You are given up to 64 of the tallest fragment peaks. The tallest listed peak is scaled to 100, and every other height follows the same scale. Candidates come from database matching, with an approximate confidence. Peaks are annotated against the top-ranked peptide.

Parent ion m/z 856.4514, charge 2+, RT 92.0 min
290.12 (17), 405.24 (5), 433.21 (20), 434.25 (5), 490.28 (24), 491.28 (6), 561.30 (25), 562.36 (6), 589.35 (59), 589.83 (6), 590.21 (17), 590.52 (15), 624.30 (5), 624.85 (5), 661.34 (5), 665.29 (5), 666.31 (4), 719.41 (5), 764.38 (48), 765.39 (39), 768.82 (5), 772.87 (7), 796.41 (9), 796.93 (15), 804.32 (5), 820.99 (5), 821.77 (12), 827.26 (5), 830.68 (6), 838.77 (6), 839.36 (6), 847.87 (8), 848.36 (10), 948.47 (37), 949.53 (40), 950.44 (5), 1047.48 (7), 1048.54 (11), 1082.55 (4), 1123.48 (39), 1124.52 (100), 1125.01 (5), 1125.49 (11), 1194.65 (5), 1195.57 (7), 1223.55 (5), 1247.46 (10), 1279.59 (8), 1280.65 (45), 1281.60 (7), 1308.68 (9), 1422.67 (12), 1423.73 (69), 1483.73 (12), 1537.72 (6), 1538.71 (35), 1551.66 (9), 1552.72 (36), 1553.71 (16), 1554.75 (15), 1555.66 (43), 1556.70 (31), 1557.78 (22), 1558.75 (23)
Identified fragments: 290.12 [y2 +DR]; 665.29 [y5 +FLD]; 764.38 [y6 +V]; 1123.48 [y9 +PFD]; 1279.59 [y11 +GV]; 433.21 [b1 +[+304.2071]-Q]; 490.28 [b2 +G]; 589.35 [b3 +V]; 948.47 [b6 +PFD]; 1047.48 [b7 +V]; 1194.65 [b8 +F]; 1422.67 [b10 +LD]; 1537.72 [b11 +D]; 561.30 [a3]; 434.25 [b1 iso1]; 491.28 [b2 iso1]
Possible identities:
1. [+304.2071]-QGVPFDVFLDDR (confidence 99%)
Modifications: a TMTpro tag on the N-terminus
Monoisotopic mass: 1710.8902 Da
Precursor mass error: -1.1 ppm
Matched intensity: 29%
Backbone bonds with an ion: 8 of 11
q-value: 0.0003
Precursor neutral mass: 1710.888 Da
Order taken from the database: P4-D6, L9-D10

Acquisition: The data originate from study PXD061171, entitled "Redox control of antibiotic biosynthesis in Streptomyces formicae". In terms of species, the sample is from Streptomyces formicae. Experimental condition: material: whole-cell biomass; medium: SFM agar; time: 5 days growth. Enzyme: trypsin. Fragment spectra were generated by CID and measured on Orbitrap Eclipse. The fragment scans are low resolution (about ±0.5 m/z).